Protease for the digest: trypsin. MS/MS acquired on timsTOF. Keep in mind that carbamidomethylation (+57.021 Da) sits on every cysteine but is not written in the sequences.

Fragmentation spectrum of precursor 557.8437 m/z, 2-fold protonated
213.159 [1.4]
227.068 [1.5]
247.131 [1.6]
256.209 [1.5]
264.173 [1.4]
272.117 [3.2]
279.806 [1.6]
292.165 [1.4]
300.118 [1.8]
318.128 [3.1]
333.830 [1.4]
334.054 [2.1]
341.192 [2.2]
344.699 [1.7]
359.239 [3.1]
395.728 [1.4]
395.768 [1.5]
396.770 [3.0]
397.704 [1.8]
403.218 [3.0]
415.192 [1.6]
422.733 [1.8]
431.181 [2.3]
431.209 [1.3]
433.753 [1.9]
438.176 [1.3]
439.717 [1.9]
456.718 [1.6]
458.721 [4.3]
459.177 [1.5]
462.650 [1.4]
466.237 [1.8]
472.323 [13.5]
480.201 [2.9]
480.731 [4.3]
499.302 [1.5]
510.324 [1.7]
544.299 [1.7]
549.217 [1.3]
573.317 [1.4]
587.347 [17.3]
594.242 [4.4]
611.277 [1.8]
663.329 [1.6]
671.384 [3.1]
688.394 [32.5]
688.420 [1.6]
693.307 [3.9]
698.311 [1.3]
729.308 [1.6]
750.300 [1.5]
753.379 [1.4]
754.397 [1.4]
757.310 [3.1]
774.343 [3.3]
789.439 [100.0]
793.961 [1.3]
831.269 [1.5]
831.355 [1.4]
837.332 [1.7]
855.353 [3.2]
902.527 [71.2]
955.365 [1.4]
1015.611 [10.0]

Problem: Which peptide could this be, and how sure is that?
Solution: {"VLITTDLLAR": "99%"}

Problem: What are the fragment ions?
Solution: 213.16 -> b2, 300.12 -> TTD-18 internal, 318.13 -> TTD internal, 344.70 -> y6^2, 359.24 -> y3, 431.21 -> ITTD internal, 472.32 -> y4, 499.30 -> y9-18^2, 510.32 -> b5-18, 587.35 -> y5, 688.39 -> y6, 789.44 -> y7, 902.53 -> y8, 1015.61 -> y9

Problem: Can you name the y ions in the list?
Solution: y3, y4, y5, y6, y7, y8 and y9.